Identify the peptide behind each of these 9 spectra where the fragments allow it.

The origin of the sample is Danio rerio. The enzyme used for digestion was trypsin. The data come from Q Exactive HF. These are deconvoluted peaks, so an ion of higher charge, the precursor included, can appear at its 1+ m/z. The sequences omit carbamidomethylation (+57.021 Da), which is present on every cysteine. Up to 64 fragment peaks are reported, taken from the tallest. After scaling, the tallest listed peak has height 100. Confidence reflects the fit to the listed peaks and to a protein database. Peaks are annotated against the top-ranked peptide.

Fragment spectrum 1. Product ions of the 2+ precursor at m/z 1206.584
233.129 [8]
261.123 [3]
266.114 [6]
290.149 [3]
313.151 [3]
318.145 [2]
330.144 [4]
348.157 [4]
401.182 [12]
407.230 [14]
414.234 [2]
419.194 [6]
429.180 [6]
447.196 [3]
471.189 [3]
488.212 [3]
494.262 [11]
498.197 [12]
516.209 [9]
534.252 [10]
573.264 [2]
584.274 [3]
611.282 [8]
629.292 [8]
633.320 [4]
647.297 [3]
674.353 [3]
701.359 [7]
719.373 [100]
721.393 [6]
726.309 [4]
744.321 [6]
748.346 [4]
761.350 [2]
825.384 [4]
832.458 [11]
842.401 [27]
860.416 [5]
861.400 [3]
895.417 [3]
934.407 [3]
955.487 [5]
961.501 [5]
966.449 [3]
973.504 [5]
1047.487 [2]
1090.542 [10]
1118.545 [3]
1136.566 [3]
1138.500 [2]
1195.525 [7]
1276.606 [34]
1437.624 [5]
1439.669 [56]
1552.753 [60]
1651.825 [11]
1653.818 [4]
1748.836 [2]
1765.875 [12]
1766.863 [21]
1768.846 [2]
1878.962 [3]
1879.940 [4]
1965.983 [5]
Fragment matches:
407.230	y3 +PYK
494.262	y4 +S
719.373	y6 +PQ
832.458	y7 +I
961.501	y8 +E
1090.542	y9 +E
1276.606	y11 +AD
1439.669	y12 +Y
1552.753	y13 +L
1651.825	y14 +V
1765.875	y15 +N
1878.962	y16 +I
1965.983	y17 +S
761.350	b7
860.416	b8 +V
973.504	b9 +L
1136.566	b10 +Y
701.359	y6-H2O
1748.836	y15-NH3
266.114	b3-H2O
429.180	b4-H2O
516.209	b5-H2O
629.292	b6-H2O
744.321	b7-NH3
842.401	b8-H2O
955.487	b9-H2O
1118.545	b10-H2O
233.129	int(PY-CO)
261.123	int(PY)
313.151	int(PQS)
318.145	int(GPY)
330.144	int(PYS-H2O)
348.157	int(PYS)
414.234	int(SINV)
573.264	int(PQSPY)
674.353	int(PYSINV)
Proposed peptides:
#1 EGPYSINVLYADEEIPQSPYK (99%)

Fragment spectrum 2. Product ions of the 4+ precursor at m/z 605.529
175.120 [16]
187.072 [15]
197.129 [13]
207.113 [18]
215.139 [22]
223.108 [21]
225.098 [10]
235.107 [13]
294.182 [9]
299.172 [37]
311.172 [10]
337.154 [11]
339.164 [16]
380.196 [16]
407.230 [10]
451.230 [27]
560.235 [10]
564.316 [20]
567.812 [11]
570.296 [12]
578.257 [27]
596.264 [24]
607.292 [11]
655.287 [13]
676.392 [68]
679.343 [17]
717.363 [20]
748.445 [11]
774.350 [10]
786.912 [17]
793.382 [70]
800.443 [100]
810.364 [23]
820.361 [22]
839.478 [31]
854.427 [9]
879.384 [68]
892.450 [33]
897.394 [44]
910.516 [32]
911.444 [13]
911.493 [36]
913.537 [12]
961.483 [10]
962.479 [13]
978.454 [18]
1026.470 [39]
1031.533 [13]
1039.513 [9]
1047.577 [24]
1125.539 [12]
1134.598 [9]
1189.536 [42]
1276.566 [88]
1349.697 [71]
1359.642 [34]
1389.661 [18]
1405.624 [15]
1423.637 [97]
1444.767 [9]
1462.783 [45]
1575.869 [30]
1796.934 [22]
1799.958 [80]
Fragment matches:
407.230	y3 +M[Oxidation]IK
570.296	y4 +Y
717.363	y5 +F
854.427	y6 +H
911.444	y7 +G
1026.470	y8 +D
1189.536	y9 +Y
1276.566	y10 +S
1423.637	y11 +F
380.196	b3 +ELH
596.264	b5 +SE
810.364	b7 +VD
897.394	b8 +S
962.479	y8-CH4SO
1125.539	y9-CH4SO
1359.642	y11-CH4SO
1405.624	y11-H2O
578.257	b5-H2O
339.164	b6-H2O 2+
879.384	b8-H2O
978.454	b9-H2O
215.139	a2
Proposed peptides:
#1 ELHSEVDSVFSYDGHFYM[Oxidation]IK (99%)

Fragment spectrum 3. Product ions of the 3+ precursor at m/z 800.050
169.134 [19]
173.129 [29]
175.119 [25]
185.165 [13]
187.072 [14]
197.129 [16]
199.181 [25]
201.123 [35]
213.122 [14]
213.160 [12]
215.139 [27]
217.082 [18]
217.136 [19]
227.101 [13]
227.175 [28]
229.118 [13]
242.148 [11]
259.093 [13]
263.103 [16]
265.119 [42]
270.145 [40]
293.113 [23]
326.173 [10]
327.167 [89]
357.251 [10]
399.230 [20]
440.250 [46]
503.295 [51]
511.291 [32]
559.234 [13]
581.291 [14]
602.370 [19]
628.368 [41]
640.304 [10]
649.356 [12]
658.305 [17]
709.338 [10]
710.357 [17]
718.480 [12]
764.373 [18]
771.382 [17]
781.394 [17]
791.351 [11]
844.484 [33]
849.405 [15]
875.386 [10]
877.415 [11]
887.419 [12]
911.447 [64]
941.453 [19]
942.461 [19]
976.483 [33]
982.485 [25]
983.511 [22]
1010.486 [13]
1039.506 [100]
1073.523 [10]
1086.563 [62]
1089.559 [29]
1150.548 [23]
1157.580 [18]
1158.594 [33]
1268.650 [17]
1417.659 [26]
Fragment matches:
649.356	y6
764.373	y7 +D
911.447	y8 +F
982.485	y9 +A
1039.506	y10 +G
559.234	b6
658.305	b7 +V
771.382	b8 +L
1150.548	y11-NH3
640.304	b7-H2O
Proposed peptides:
#1 DGSEVAVLLMDTQGAFDSQSTVK (90%)

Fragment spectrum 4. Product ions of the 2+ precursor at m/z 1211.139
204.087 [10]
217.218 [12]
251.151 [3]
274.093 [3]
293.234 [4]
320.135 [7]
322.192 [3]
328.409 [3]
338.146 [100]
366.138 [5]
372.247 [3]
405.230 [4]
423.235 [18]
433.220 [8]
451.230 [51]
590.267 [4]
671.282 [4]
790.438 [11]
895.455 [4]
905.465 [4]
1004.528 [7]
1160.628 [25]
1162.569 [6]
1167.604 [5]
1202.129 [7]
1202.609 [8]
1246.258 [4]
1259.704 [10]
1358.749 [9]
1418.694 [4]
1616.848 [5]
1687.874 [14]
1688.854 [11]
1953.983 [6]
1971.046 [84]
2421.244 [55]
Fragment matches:
790.438	y7
905.465	y8 +D
1004.528	y9 +V
1160.628	y11 +GV
1259.704	y12 +V
1358.749	y13 +V
1616.848	y15 +EE
1687.874	y16 +A
1971.046	y19 +PSV
338.146	b3 +EAH
451.230	b4 +I
1162.569	b11
1953.983	y19-NH3
320.135	b3-H2O
433.220	b4-H2O
423.235	a4
1202.129	prec-H2O 2+
1202.609	prec-NH3 2+
2421.244	prec
251.151	int(HI)
Proposed peptides:
#1 EAHIPSVAEEVVGVVDVTTLNSR (90%)

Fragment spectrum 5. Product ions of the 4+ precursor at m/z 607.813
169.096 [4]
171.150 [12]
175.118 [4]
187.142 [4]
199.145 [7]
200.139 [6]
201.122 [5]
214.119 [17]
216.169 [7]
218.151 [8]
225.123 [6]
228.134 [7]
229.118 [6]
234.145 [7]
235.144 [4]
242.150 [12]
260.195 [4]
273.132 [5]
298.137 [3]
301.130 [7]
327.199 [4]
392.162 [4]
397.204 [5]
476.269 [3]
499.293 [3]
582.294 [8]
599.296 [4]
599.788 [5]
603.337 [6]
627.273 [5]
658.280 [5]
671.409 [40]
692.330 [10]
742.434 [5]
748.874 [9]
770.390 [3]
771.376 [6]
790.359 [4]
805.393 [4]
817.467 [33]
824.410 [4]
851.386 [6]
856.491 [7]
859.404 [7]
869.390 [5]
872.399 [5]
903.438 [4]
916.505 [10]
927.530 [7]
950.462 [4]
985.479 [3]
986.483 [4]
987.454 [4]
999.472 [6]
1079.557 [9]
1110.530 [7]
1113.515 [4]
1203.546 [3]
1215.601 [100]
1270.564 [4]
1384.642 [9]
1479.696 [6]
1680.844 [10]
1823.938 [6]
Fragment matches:
671.409	y6
856.491	y8 +NA
927.530	y9 +A
242.150	b2 +LQ
327.199	y6-H2O 2+
225.123	b2-NH3
Proposed peptides:
#1 LQESAPNRVDPFM[Oxidation]ANAPAEVKK (60%)
#2 something else (40%)

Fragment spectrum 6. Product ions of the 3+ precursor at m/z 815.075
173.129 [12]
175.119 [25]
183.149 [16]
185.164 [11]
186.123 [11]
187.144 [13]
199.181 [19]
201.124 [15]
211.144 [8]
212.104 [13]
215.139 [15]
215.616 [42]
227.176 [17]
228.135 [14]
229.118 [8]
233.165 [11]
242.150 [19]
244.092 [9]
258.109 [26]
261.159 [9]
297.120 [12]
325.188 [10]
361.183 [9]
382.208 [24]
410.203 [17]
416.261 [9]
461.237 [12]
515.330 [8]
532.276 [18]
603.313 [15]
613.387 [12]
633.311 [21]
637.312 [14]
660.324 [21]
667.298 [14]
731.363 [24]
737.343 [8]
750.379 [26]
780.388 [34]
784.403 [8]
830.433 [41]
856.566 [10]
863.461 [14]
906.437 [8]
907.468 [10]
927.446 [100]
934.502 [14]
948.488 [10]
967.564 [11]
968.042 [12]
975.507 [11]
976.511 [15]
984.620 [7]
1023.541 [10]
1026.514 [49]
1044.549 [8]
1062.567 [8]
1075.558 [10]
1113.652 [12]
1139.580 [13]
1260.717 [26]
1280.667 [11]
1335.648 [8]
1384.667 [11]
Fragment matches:
461.237	y4
532.276	y5 +A
603.313	y6 +A
750.379	y7 +F
863.461	y8 +L
934.502	y9 +A
1062.567	y10 +Q
1335.648	y13 +SDA
297.120	b3 +[Gln->pyro-Glu]-QQG
410.203	b4 +I
667.298	b6 +QE
1044.549	y10-H2O
780.388	y15-NH3 2+
212.104	a2
382.208	a4
258.109	int(AGE)
Proposed peptides:
#1 [Gln->pyro-Glu]-QQGIQESLIQSDAQALFAAGEQK (98%)

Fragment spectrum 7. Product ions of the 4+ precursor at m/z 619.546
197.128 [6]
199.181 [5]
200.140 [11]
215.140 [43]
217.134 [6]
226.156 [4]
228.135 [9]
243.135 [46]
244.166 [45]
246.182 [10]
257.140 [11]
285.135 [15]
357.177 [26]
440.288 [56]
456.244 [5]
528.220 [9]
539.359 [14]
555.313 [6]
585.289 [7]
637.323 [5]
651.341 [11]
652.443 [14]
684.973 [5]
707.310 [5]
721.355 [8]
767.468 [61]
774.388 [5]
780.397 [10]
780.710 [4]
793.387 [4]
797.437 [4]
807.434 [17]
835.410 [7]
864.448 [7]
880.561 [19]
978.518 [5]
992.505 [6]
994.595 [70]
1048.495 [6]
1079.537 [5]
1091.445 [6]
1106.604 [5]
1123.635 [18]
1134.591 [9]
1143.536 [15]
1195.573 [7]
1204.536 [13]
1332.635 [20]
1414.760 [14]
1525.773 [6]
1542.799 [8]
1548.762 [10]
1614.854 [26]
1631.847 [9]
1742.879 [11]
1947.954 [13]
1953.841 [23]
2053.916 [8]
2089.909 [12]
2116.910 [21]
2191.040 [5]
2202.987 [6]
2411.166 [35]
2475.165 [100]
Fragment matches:
246.182	y2 +VK
1143.536	y9
1947.954	y15
2191.040	y17 +NE
285.135	b2 +HF
528.220	b4 +NE
1091.445	b8
1204.536	b9 +L
1332.635	b10 +K
1953.841	b15
2116.910	b16 +Y
1079.537	y9-CH4SO
257.140	a2
2475.165	prec
Proposed peptides:
#1 HFNEYRDELKPFM[Oxidation]DDYLVK (90%)

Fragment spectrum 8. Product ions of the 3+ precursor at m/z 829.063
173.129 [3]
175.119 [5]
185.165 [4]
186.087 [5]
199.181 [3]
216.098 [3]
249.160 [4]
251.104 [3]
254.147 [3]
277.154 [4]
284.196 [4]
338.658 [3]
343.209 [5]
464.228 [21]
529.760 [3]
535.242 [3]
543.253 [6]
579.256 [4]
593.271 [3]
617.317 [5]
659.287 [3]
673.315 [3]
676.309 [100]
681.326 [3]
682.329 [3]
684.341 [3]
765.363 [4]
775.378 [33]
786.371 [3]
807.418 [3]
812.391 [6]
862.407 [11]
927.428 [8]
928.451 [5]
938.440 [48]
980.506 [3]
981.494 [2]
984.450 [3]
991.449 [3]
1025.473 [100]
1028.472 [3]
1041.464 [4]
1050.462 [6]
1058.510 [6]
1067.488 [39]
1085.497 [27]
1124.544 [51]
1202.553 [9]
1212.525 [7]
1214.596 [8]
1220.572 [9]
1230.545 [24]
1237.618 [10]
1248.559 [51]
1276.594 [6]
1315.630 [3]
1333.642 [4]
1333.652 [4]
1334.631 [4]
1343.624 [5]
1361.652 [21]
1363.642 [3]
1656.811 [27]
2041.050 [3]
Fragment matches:
175.119	y1 +R
464.228	y4 +MTG
579.256	y5 +D
676.309	y6 +P
338.658	y6 2+
775.378	y7 +V
938.440	y8 +Y
1025.473	y9 +S
1124.544	y10 +V
1237.618	y11 +L
186.087	b2 +AN
684.341	b6
927.428	b8 +QD
984.450	b9 +G
1085.497	b10 +T
543.253	b10 2+
1248.559	b11 +Y
1361.652	b12 +L
681.326	b12 2+
659.287	y6-NH3
1067.488	b10-H2O
1230.545	b11-H2O
1343.624	b12-H2O
1220.572	a11
1333.652	a12
249.160	int(YL-CO)
251.104	int(SY)
277.154	int(YL)
Proposed peptides:
#1 ANIRDNQDGTYLVSYVPDMTGR (99%)

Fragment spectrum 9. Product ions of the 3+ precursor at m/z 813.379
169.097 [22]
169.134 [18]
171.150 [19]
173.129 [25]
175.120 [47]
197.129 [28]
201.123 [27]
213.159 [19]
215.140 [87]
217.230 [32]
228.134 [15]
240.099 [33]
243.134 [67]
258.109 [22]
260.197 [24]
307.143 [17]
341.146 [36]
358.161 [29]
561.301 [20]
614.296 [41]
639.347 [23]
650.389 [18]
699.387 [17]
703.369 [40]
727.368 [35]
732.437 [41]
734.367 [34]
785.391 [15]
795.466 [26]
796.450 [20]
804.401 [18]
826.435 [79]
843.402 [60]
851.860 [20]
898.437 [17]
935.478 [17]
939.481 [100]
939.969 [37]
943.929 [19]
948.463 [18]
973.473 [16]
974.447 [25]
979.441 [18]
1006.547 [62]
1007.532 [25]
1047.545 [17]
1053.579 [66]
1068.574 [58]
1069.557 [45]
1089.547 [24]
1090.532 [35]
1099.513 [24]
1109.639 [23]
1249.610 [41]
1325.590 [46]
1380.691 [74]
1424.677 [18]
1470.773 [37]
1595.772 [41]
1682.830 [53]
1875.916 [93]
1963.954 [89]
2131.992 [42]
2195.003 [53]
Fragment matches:
260.197	y2 +LK
650.389	y5 +LYN
1006.547	y8 +PCV
1249.610	y10 +NE
243.134	b2 +IE
358.161	b3 +D
732.437	y6-NH3
2131.992	y18-CH4SO
215.140	a2
Proposed peptides:
#1 IEDMAM[Oxidation]MTHLNEPCVLYNLK (35%)
#2 IEDMAMM[Oxidation]THLNEPCVLYNLK (30%)
#3 IEDM[Oxidation]AMMTHLNEPCVLYNLK (25%)